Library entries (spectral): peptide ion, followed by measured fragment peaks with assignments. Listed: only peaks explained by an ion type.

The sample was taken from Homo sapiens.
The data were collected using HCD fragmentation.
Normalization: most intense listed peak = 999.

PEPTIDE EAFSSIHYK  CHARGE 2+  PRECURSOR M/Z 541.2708
110.07/154 [immonium H]
120.08/999 [immonium F]
129.10/172 [y1-H2O]
130.09/61 [y1-NH3]
136.08/57 [immonium Y]
147.11/77 [y1]
173.09/143 [a2]
183.08/143 [b2-H2O]
201.09/108 [b2]
207.11/136 [int. FS-CO]
217.10/48 [int. FS-H2O]
235.11/75 [int. FS]
251.15/63 [int. IH]
273.14/58 [int. HY-CO]
292.17/48 [y2-H2O]
301.13/209 [int. HY]
310.18/244 [y2]
320.17/58 [int. SIH-H2O]
330.15/106 [b3-H2O]
338.18/120 [int. SIH]
414.22/46 [int. IHY]
417.18/50 [b4-H2O]
425.22/122 [int. SSIH]
429.23/56 [y3-H2O]
447.24/257 [y3]
501.25/56 [int. SIHY]
560.32/93 [y4]
647.35/288 [y5]
734.39/460 [y6]
754.35/53 [b7-H2O]
881.46/125 [y7]
Match probability: 0.99

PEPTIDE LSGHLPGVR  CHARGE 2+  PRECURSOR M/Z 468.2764
110.07/103 [immonium H]
155.08/19 [int. PG]
158.09/23 [y1-NH3]
167.09/49 [int. GH-CO]
173.13/43 [a2]
175.12/149 [y1]
183.11/11 [b2-H2O]
195.09/128 [int. GH]
201.12/19 [b2]
223.16/56 [int. HL-CO]
240.14/14 [b3-H2O]
251.15/110 [int. HL]
254.15/32 [int. PGV]
264.11/59 [int. SGH-H2O]
271.18/21 [y5^2]
282.12/135 [int. SGH]
308.17/89 [int. GHL]
331.21/26 [y3]
339.71/67 [y6^2]
367.21/126 [a4]
368.22/67 [y7^2]
377.19/33 [b4-H2O]
395.21/182 [b4]
410.25/22 [y4-H2O]
411.24/89 [y4-NH3]
428.26/999 [y4]
459.27/15 [p-H2O^2]
480.30/80 [a5]
490.28/20 [b5-H2O]
508.29/69 [b5]
524.32/25 [y5-NH3]
541.35/371 [y5]
678.41/51 [y6]
735.43/131 [y7]
822.46/66 [y8]
Match probability: 0.99

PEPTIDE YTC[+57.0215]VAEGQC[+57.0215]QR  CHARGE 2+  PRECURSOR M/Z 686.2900
133.04/381 [immonium C(cam)]
136.08/342 [immonium Y]
175.12/101 [y1]
232.11/277 [int. C[+57.0215]V-CO]
237.12/242 [a2]
260.11/144 [int. C[+57.0215]V]
262.08/118 [int. TC[+57.0215]]
265.12/125 [b2]
331.14/63 [int. C[+57.0215]VA]
407.14/291 [b3-H2O]
425.15/126 [b3]
463.21/76 [y3]
591.27/38 [y4]
648.29/540 [y5]
777.33/419 [y6]
848.37/999 [y7]
947.44/394 [y8]
1107.47/282 [y9]
1208.51/34 [y10]
Match probability: 0.99

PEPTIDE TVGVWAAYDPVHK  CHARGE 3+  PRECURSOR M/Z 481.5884
110.07/126 [immonium H]
129.10/190 [y1-H2O]
130.09/40 [y1-NH3]
136.08/121 [immonium Y]
147.11/41 [y1]
157.10/30 [int. VG]
159.09/470 [immonium W]
173.13/999 [a2]
201.12/149 [b2]
230.13/74 [int. WA-CO]
251.10/24 [int. YD-CO]
258.12/85 [int. WA]
258.15/28 [b3]
266.16/166 [y2-H2O]
279.10/27 [int. YD]
284.17/165 [y2]
286.15/34 [int. VW]
329.16/46 [int. WAA]
334.19/87 [int. PVH]
343.18/111 [int. GVW]
414.22/84 [int. GVWA]
462.29/63 [y4-H2O]
535.26/24 [y9-NH3^2]
595.32/67 [y5]
758.39/144 [y6]
829.42/183 [y7]
900.46/138 [y8]
Match probability: 0.99